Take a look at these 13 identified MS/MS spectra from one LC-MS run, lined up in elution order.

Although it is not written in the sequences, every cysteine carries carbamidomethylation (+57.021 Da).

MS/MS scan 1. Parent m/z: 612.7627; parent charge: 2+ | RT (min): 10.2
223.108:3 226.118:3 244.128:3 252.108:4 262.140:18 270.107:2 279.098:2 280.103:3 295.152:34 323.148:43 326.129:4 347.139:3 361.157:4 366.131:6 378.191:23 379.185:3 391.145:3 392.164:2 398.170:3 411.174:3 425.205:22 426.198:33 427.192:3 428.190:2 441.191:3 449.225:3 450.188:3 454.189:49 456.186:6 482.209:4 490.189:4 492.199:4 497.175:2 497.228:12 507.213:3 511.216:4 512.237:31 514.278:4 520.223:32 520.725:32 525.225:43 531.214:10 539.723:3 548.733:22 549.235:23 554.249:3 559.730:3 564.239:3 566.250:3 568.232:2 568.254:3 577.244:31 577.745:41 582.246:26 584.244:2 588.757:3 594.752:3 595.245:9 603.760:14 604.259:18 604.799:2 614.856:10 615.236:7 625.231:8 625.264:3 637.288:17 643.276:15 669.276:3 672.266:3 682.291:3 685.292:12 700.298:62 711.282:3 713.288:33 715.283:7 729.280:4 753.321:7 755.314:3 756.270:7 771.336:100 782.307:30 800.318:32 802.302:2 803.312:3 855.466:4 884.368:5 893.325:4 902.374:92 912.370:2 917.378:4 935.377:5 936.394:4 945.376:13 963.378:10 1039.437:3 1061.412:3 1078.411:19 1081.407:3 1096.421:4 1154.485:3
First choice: AGGHMAGMSYDK (confidence 99%)
PTMs: none; Precursor mass error: +3.7 ppm; Cleavages seen: 11 of 11
Identified fragments: 244.128 -> y2-H2O, 252.108 -> GGH internal, 262.140 -> y2, 279.098 -> YD internal, 295.152 -> a4, 323.148 -> b4, 326.129 -> GHM internal, 347.139 -> AGMS internal, 366.131 -> SYD internal, 391.145 -> MAGM internal, 425.205 -> y3, 454.189 -> b5, 497.175 -> MSYD internal, 497.228 -> a6, 507.213 -> b6-H2O, 511.216 -> y9-H2O²⁺, 512.237 -> y4, 520.223 -> y9²⁺, 520.725 -> y9²⁺ iso1, 525.225 -> b6, 539.723 -> y10-H2O²⁺, 548.733 -> y10²⁺, 549.235 -> y10²⁺ iso1, 554.249 -> a7, 564.239 -> b7-H2O, 568.232 -> y11-H2O²⁺, 577.244 -> y11²⁺, 577.745 -> y11²⁺ iso1, 582.246 -> b7, 603.760 -> prec-H2O²⁺, 604.259 -> prec-H2O²⁺ iso1, 625.264 -> y5-H2O, 643.276 -> y5, 682.291 -> y6-H2O, 685.292 -> a8, 700.298 -> y6, 713.288 -> b8, 753.321 -> y7-H2O, 771.336 -> y7, 782.307 -> b9-H2O, 800.318 -> b9, 884.368 -> y8-H2O, 902.374 -> y8, 945.376 -> b10-H2O, 963.378 -> b10, 1039.437 -> y9, 1078.411 -> b11

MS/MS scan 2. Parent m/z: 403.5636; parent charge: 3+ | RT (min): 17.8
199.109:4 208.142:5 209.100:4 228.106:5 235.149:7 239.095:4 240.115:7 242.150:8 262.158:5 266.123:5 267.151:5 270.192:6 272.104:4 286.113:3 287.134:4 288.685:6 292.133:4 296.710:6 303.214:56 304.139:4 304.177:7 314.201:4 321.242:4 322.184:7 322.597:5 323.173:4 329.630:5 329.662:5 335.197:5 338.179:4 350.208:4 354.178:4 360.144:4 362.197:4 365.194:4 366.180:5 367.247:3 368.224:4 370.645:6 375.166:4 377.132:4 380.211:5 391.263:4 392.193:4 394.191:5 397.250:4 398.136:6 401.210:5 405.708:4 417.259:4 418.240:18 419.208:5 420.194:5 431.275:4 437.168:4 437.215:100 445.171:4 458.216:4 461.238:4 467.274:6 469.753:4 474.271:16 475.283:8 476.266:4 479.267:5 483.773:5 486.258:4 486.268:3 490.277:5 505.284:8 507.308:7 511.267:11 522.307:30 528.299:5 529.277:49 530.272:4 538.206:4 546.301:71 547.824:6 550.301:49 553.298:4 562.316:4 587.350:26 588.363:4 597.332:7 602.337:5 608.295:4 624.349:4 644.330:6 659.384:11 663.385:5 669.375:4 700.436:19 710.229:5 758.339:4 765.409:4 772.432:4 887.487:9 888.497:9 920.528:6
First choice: HAIDLIQDKR (confidence 99%)
PTMs: none; Precursor mass error: +1.4 ppm; Cleavages seen: 7 of 9
Identified fragments: 209.100 -> b2, 242.150 -> IQ internal, 303.214 -> y2, 304.177 -> b3-H2O, 322.184 -> b3, 401.210 -> y3-NH3, 418.240 -> y3, 419.208 -> b4-H2O, 437.215 -> b4, 522.307 -> a5, 528.299 -> y4-H2O, 529.277 -> y4-NH3, 546.301 -> y4, 550.301 -> b5, 659.384 -> y5, 663.385 -> b6, 887.487 -> y7, 888.497 -> y7 iso1

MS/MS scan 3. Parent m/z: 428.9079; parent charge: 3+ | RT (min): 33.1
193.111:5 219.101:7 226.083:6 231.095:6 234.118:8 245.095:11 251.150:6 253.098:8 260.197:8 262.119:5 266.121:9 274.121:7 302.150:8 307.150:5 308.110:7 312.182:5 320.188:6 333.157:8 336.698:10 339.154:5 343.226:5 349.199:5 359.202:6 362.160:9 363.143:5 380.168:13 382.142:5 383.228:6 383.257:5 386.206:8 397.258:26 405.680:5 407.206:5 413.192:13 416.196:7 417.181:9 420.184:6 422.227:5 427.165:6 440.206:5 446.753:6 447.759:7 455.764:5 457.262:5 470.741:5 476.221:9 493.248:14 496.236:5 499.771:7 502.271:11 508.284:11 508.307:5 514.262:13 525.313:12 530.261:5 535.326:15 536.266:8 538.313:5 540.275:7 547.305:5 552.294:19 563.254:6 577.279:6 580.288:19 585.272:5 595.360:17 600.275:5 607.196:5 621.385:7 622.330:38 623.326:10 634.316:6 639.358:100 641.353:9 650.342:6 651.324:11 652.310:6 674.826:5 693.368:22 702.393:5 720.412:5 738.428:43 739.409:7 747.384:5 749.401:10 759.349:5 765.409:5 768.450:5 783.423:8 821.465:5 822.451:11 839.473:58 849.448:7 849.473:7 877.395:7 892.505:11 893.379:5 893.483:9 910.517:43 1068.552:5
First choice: INFATVNQHLK (confidence 99%)
PTMs: none; Precursor mass error: +2.5 ppm; Cleavages seen: 7 of 10
Identified fragments: 260.197 -> y2, 320.188 -> y5²⁺, 333.157 -> NFA internal, 380.168 -> NQH internal, 386.206 -> ATVN internal, 397.258 -> y3, 446.753 -> y8-H2O²⁺, 455.764 -> y8²⁺, 508.284 -> y4-NH3, 525.313 -> y4, 530.261 -> b5-NH3, 622.330 -> y5-NH3, 639.358 -> y5, 738.428 -> y6, 821.465 -> y7-H2O, 822.451 -> y7-NH3, 839.473 -> y7, 892.505 -> y8-H2O, 893.483 -> y8-NH3, 910.517 -> y8

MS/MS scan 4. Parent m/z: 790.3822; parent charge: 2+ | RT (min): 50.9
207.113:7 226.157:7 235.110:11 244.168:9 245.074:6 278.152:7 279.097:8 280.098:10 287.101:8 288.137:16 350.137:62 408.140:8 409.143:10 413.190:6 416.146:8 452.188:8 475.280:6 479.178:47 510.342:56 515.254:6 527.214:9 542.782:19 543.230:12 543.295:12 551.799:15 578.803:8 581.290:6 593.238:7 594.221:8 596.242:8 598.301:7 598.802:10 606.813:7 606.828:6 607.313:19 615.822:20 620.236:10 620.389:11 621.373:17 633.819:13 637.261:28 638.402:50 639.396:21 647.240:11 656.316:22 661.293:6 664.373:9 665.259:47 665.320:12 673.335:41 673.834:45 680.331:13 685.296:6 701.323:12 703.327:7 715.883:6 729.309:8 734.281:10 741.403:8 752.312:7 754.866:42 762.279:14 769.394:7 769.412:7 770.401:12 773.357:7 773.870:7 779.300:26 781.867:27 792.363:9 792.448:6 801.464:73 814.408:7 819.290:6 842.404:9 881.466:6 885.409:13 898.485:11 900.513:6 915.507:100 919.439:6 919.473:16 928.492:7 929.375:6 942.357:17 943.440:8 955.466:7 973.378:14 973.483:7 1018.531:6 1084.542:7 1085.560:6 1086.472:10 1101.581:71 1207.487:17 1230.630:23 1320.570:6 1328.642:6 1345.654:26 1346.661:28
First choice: AYDEWNYQHILK (confidence 99%)
PTMs: none; Precursor mass error: +2.0 ppm; Cleavages seen: 10 of 11
Identified fragments: 207.113 -> a2, 235.110 -> b2, 279.097 -> YD internal, 350.137 -> b3, 408.140 -> YDE internal, 479.178 -> b4, 510.342 -> y4, 542.782 -> y8-NH3²⁺, 543.230 -> NYQH internal, 593.238 -> EWNY internal, 594.221 -> YDEW internal, 606.813 -> y9-H2O²⁺, 607.313 -> y9-NH3²⁺, 615.822 -> y9²⁺, 621.373 -> y5-NH3, 637.261 -> a5, 638.402 -> y5, 647.240 -> b5-H2O, 665.259 -> b5, 673.335 -> y10²⁺, 673.834 -> y10²⁺ iso1, 754.866 -> y11²⁺, 762.279 -> b6-NH3, 779.300 -> b6, 781.867 -> prec-NH3²⁺, 801.464 -> y6, 898.485 -> y7-NH3, 915.507 -> y7, 942.357 -> b7, 1101.581 -> y8, 1207.487 -> b9, 1230.630 -> y9, 1320.570 -> b10, 1328.642 -> y10-NH3, 1345.654 -> y10, 1346.661 -> y10 iso1

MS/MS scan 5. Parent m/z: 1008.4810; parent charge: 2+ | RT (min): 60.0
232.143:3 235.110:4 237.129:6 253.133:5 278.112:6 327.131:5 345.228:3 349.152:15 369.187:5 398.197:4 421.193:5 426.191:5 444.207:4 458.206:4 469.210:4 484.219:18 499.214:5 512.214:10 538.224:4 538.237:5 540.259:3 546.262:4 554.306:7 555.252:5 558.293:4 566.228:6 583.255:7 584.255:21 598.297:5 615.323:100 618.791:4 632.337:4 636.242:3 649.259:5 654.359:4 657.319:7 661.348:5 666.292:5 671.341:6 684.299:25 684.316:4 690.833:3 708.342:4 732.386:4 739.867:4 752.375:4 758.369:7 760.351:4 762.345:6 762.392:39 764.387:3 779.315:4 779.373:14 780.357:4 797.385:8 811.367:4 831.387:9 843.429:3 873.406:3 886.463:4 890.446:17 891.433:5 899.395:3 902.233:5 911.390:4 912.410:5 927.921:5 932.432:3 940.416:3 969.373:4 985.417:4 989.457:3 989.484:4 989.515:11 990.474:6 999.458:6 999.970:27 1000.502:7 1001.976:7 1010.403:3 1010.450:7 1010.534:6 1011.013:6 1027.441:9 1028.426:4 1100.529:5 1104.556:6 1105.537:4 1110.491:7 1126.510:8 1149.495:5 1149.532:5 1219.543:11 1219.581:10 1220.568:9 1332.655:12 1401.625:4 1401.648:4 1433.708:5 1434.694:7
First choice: YANYATIDDVQFPQGTGR (confidence 99%)
PTMs: none; Precursor mass error: +4.5 ppm; Cleavages seen: 12 of 17
Identified fragments: 232.143 -> y2, 235.110 -> b2, 278.112 -> NY internal, 349.152 -> b3, 484.219 -> a4, 512.214 -> b4, 566.228 -> b5-NH3, 583.255 -> b5, 598.297 -> y6-NH3, 615.323 -> y6, 666.292 -> b6-H2O, 684.299 -> b6, 708.342 -> y13-H2O²⁺, 762.392 -> y7, 779.373 -> b7-H2O, 780.357 -> b7-NH3, 797.385 -> b7, 873.406 -> y8-NH3, 890.446 -> y8, 891.433 -> y16²⁺, 912.410 -> b8, 989.515 -> y9, 999.458 -> prec-H2O²⁺, 999.970 -> prec-NH3²⁺, 1010.403 -> b9-NH3, 1027.441 -> b9, 1104.556 -> y10, 1126.510 -> b10, 1219.581 -> y11, 1332.655 -> y12, 1401.625 -> b12, 1433.708 -> y13

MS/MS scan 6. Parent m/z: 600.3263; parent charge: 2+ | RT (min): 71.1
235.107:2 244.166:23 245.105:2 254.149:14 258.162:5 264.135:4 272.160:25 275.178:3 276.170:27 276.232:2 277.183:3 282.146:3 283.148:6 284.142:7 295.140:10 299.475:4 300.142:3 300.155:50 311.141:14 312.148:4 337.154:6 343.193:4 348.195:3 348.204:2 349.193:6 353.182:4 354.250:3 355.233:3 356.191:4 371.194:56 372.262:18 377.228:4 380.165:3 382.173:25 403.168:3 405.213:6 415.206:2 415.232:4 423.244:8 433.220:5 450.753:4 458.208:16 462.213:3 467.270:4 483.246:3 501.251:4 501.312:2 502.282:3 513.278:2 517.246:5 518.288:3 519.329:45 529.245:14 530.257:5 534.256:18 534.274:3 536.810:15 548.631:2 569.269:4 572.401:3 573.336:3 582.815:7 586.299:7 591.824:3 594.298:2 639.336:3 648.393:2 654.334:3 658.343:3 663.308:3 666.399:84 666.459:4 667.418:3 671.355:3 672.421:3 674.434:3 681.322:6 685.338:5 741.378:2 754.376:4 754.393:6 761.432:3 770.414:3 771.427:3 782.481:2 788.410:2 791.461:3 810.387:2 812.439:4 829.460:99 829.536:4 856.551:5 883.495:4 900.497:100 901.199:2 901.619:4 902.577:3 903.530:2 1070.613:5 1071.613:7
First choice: (+42.01)-SGLAYFFKPK (confidence 95%)
PTMs: acetylation on the N-terminus; Precursor mass error: -0.5 ppm; Cleavages seen: 7 of 9
Identified fragments: 235.107 -> AY internal, 244.166 -> y2, 272.160 -> a3, 276.170 -> FK internal, 282.146 -> b3-H2O, 300.155 -> b3, 311.141 -> YF internal, 348.195 -> LAY internal, 353.182 -> b4-H2O, 354.250 -> y3-H2O, 355.233 -> y3-NH3, 371.194 -> b4, 372.262 -> y3, 382.173 -> AYF internal, 405.213 -> GLAY internal, 415.232 -> y6²⁺, 450.753 -> y7²⁺, 458.208 -> YFF internal, 519.329 -> y4, 529.245 -> AYFF internal, 534.256 -> b5, 586.299 -> YFFK internal, 663.308 -> b6-H2O, 666.399 -> y5, 681.322 -> b6, 810.387 -> b7-H2O, 812.439 -> y6-NH3, 829.460 -> y6, 900.497 -> y7, 1070.613 -> y9

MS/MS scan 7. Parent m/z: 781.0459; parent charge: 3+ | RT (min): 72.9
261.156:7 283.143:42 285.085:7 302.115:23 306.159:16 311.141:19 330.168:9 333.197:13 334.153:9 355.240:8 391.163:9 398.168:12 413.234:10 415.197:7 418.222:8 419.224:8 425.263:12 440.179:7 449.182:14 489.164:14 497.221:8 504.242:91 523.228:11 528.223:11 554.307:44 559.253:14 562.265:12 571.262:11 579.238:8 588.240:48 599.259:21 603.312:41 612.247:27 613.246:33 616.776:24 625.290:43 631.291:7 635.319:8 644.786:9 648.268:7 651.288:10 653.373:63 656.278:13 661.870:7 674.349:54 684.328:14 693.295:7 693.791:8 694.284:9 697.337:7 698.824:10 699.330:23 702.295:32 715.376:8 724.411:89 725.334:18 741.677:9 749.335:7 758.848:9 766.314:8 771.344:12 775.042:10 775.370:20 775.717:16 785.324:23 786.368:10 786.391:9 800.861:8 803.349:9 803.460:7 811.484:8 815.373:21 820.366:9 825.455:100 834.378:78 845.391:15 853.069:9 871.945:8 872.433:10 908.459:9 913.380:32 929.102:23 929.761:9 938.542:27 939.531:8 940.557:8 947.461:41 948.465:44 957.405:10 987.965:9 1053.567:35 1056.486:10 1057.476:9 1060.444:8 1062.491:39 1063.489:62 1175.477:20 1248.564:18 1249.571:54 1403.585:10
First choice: FDQHAGEQFDLEITAVDHLR (confidence 90%)
PTMs: none; Precursor mass error: +1.0 ppm; Cleavages seen: 10 of 19
Identified fragments: 391.163 -> b3, 425.263 -> y3, 528.223 -> b4, 571.262 -> a5, 579.238 -> b10-H2O²⁺, 588.240 -> b10²⁺, 599.259 -> b5, 644.786 -> b11²⁺, 656.278 -> b6, 775.042 -> prec-H2O³⁺, 775.370 -> prec-NH3³⁺, 785.324 -> b7, 871.945 -> y15²⁺, 913.380 -> b8, 1053.567 -> y9, 1060.444 -> b9, 1175.477 -> b10
Looks chimeric with: YFWDLCAVGDANK, 2+, precursor 779.86. Ions: 261.156 -> y2, 311.141 -> b2, 497.221 -> b3, 504.242 -> y5, 603.312 -> y6, 612.247 -> b4, 674.349 -> y7, 725.334 -> b5, 834.378 -> y8, 947.461 -> y9, 1062.491 -> y10, 1248.564 -> y11

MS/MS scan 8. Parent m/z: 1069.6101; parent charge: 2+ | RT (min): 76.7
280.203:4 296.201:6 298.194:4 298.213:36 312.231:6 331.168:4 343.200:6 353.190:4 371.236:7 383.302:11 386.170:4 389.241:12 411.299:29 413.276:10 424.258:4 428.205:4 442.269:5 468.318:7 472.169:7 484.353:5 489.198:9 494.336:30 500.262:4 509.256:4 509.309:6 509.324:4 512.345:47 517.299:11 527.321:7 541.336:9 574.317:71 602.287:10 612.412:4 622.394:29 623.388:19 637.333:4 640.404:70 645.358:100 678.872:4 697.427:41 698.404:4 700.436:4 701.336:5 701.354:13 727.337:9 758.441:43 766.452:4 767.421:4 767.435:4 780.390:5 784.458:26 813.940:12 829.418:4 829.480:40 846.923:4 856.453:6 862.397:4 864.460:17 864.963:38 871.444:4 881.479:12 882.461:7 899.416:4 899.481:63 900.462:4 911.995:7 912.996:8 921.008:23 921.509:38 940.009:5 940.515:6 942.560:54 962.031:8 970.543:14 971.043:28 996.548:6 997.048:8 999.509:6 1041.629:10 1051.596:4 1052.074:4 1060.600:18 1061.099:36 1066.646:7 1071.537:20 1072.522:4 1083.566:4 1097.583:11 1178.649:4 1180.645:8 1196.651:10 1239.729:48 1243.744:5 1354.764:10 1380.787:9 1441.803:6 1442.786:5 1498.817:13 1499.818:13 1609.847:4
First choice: VVVITQGSDPTVLAIAGQEIK (confidence 99%)
PTMs: none; Precursor mass error: +2.9 ppm; Cleavages seen: 17 of 20
Identified fragments: 280.203 -> b3-H2O, 298.213 -> b3, 312.231 -> VVI internal, 343.200 -> ITQ internal, 371.236 -> y3-H2O, 383.302 -> a4, 386.170 -> AGQE internal, 389.241 -> y3, 411.299 -> b4, 413.276 -> VVIT internal, 442.269 -> VITQ internal, 484.353 -> a5, 494.336 -> b5-H2O, 512.345 -> b5, 517.299 -> y4, 574.317 -> y5, 612.412 -> a6, 622.394 -> b6-H2O, 623.388 -> b6-NH3, 640.404 -> b6, 645.358 -> y6, 697.427 -> b7, 758.441 -> y7, 766.452 -> b8-H2O, 767.435 -> b8-NH3, 784.458 -> b8, 813.940 -> y16²⁺, 829.480 -> y8, 864.460 -> y17²⁺, 881.479 -> b9-H2O, 882.461 -> b9-NH3, 899.481 -> b9, 911.995 -> y18-H2O²⁺, 921.008 -> y18²⁺, 921.509 -> y18²⁺ iso1, 942.560 -> y9, 962.031 -> y19-NH3²⁺, 970.543 -> y19²⁺, 971.043 -> y19²⁺ iso1, 996.548 -> b10, 1041.629 -> y10, 1060.600 -> prec-H2O²⁺, 1061.099 -> prec-NH3²⁺, 1097.583 -> b11, 1178.649 -> b12-H2O, 1196.651 -> b12, 1239.729 -> y12, 1354.764 -> y13, 1380.787 -> b14, 1441.803 -> y14, 1498.817 -> y15, 1499.818 -> y15 iso1, 1609.847 -> y16-NH3

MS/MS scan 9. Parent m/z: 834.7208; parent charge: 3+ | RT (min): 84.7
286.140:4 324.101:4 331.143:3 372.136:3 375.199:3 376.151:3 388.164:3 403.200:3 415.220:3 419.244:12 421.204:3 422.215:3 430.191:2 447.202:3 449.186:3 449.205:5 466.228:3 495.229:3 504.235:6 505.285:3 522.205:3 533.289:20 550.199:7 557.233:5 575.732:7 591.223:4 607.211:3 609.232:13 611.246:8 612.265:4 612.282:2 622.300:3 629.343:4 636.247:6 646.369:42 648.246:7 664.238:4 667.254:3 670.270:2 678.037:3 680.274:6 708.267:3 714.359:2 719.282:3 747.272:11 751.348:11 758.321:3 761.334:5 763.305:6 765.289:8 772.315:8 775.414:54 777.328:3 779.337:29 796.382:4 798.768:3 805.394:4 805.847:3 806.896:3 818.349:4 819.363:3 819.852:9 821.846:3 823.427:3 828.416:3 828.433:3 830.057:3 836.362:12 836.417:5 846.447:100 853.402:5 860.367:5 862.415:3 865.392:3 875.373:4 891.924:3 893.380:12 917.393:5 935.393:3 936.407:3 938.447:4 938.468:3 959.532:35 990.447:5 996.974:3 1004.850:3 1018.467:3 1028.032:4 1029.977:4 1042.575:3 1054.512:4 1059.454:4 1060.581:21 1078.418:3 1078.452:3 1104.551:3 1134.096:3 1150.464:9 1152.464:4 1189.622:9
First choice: EGVYCGLGGPCYETIAEINMLR (confidence 99%)
PTMs: only the fixed ones; Precursor mass error: +0.7 ppm; Cleavages seen: 16 of 21
Identified fragments: 286.140 -> b3, 324.101 -> YC internal, 331.143 -> CGL internal, 372.136 -> GGPC internal, 388.164 -> CGLG internal, 415.220 -> y7-NH3²⁺, 419.244 -> y3, 449.205 -> b4, 533.289 -> y4, 550.199 -> PCYE internal, 591.223 -> b5-H2O, 609.232 -> b5, 629.343 -> y5-NH3, 646.369 -> y5, 648.246 -> b6-H2O, 751.348 -> a7, 761.334 -> b7-H2O, 775.414 -> y6, 779.337 -> b7, 796.382 -> y13-H2O²⁺, 805.394 -> y13²⁺, 818.349 -> b8-H2O, 828.433 -> y7-H2O, 836.362 -> b8, 846.447 -> y7, 853.402 -> y15-H2O²⁺, 862.415 -> y15²⁺, 865.392 -> a9, 875.373 -> b9-H2O, 893.380 -> b9, 938.468 -> y17-H2O²⁺, 959.532 -> y8, 990.447 -> b10, 1018.467 -> y18-H2O²⁺, 1042.575 -> y9-H2O, 1060.581 -> y9, 1150.464 -> b11, 1189.622 -> y10

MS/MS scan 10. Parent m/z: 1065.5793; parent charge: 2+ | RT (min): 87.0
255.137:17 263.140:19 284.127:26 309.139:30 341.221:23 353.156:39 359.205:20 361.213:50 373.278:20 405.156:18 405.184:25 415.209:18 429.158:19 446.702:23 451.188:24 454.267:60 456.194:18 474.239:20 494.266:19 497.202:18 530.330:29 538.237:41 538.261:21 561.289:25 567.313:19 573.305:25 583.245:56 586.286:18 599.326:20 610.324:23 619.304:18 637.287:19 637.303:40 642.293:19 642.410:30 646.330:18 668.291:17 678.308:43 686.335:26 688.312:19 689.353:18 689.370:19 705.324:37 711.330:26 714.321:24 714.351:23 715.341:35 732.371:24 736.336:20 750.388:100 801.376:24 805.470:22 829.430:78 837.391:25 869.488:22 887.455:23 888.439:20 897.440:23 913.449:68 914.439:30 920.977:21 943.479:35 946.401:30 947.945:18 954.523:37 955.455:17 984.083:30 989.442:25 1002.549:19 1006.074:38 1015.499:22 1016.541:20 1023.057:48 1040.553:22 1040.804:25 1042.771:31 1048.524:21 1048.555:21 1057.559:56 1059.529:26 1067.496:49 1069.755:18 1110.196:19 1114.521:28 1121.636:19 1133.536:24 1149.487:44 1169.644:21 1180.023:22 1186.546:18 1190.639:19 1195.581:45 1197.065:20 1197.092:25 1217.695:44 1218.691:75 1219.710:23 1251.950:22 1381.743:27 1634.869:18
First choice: SHQANVLYPFAVSLIESVR (confidence 90%)
PTMs: none; Precursor mass error: +8.0 ppm; Cleavages seen: 6 of 18
Identified fragments: 353.156 -> b3, 361.213 -> y3, 538.237 -> b5, 637.303 -> b6, 732.371 -> b7-H2O, 750.388 -> b7, 913.449 -> b8, 1217.695 -> y11

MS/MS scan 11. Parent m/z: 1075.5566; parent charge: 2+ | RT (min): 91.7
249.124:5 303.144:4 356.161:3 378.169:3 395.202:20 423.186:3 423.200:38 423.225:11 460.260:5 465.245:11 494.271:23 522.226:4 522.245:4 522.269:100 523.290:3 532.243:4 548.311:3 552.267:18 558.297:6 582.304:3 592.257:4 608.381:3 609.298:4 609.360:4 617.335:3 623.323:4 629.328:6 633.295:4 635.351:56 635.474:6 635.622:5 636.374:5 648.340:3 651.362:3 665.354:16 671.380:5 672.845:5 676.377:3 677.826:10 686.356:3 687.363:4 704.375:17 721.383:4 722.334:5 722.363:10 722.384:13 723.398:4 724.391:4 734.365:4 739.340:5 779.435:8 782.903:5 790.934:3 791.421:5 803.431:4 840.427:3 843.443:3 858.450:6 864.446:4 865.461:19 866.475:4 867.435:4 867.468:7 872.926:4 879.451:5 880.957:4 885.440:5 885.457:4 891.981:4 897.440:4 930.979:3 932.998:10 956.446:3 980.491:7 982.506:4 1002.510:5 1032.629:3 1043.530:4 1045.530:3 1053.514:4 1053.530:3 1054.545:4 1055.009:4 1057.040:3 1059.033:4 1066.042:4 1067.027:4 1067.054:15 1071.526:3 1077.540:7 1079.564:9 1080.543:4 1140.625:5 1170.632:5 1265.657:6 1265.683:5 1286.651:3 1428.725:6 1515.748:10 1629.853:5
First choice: GLDHVISYSVVDSLLEFEK (confidence 99%)
PTMs: none; Precursor mass error: +2.0 ppm; Cleavages seen: 13 of 18
Identified fragments: 395.202 -> a4, 423.200 -> b4, 423.225 -> y3, 465.245 -> LDHV internal, 494.271 -> a5, 522.269 -> b5, 552.267 -> y4, 617.335 -> b6-H2O, 635.351 -> b6, 665.354 -> y5, 677.826 -> b13-H2O²⁺, 704.375 -> b7-H2O, 722.384 -> b7, 734.365 -> b14-H2O²⁺, 790.934 -> b15-H2O²⁺, 864.446 -> b16²⁺, 865.461 -> y7, 867.435 -> b8-H2O, 885.440 -> b8, 932.998 -> y16²⁺, 980.491 -> y8, 1002.510 -> b18²⁺, 1053.530 -> b10-H2O, 1067.054 -> prec-NH3²⁺, 1071.526 -> b10, 1079.564 -> y9, 1170.632 -> b11, 1265.657 -> y11, 1428.725 -> y12, 1515.748 -> y13

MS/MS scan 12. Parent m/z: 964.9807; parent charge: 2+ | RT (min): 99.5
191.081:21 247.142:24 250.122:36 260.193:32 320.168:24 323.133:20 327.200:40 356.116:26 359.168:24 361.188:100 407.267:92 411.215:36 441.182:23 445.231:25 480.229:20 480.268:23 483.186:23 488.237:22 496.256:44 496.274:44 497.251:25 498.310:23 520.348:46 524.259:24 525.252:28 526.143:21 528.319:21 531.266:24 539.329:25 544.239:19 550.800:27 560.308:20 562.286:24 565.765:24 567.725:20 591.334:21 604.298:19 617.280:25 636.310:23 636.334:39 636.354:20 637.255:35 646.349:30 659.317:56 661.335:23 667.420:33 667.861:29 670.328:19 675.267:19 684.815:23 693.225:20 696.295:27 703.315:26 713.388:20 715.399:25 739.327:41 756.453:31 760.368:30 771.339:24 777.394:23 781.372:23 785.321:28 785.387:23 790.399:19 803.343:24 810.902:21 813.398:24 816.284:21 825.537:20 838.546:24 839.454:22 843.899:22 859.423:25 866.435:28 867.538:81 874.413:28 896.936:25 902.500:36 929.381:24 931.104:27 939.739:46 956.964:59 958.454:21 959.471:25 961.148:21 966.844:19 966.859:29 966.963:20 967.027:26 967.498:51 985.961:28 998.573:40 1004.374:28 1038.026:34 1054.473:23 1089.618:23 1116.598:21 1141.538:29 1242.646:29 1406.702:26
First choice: FVNYYDEMLSFIFLK (confidence 99%)
PTMs: none; Precursor mass error: +2.0 ppm; Cleavages seen: 10 of 14
Identified fragments: 247.142 -> b2, 260.193 -> y2, 361.188 -> b3, 407.267 -> y3, 496.256 -> a4, 520.348 -> y4, 524.259 -> b4, 667.420 -> y5, 785.321 -> b6-NH3, 867.538 -> y7, 998.573 -> y8, 1242.646 -> y10

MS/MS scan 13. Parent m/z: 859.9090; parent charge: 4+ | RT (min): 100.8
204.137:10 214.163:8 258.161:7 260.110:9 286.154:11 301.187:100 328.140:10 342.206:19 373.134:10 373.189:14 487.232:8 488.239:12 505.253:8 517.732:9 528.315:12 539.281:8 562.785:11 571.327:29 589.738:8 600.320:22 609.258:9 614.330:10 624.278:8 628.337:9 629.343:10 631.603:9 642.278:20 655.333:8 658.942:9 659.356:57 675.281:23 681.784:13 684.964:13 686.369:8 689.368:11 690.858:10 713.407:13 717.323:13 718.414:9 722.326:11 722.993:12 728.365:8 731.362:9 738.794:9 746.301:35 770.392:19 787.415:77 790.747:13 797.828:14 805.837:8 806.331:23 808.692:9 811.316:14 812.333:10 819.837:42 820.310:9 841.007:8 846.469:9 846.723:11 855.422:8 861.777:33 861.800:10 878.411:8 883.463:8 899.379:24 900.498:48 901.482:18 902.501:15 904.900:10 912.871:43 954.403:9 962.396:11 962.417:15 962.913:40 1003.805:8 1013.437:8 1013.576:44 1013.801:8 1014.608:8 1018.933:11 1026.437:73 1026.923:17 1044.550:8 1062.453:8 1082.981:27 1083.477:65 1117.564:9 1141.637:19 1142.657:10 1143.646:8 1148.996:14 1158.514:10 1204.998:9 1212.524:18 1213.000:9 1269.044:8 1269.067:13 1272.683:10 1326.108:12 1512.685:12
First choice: DDHGHLMQQDANEFWVQLMQILQMNIPGK (confidence 99%)
PTMs: none; Precursor mass error: -2.7 ppm; Cleavages seen: 18 of 28
Identified fragments: 204.137 -> y2, 258.161 -> WV-CO internal, 286.154 -> WV internal, 301.187 -> y3, 373.189 -> LMQ internal, 487.232 -> LQMN internal, 528.315 -> y5, 571.327 -> y10²⁺, 628.337 -> y11-NH3²⁺, 659.356 -> y6, 675.281 -> b6, 681.784 -> b12²⁺, 722.326 -> b18³⁺, 746.301 -> b13²⁺, 770.392 -> y7-NH3, 787.415 -> y7, 806.331 -> b7, 808.692 -> b20³⁺, 811.316 -> b14-NH3²⁺, 819.837 -> b14²⁺, 855.422 -> prec-H2O⁴⁺, 883.463 -> y8-NH3, 900.498 -> y8, 912.871 -> b15²⁺, 962.417 -> b16²⁺, 1013.576 -> y9, 1026.437 -> b17²⁺, 1062.453 -> b9, 1082.981 -> b18²⁺, 1083.477 -> b18²⁺ iso1, 1141.637 -> y10, 1212.524 -> b20²⁺, 1269.067 -> b21²⁺, 1272.683 -> y11

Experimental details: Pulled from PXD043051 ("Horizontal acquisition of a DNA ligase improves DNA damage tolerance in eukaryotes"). Taxon: Adineta vaga. Sample details: material: whole animal soluble protein extract. Protein cleavage by trypsin. Mass spectrometer: timsTOF Pro.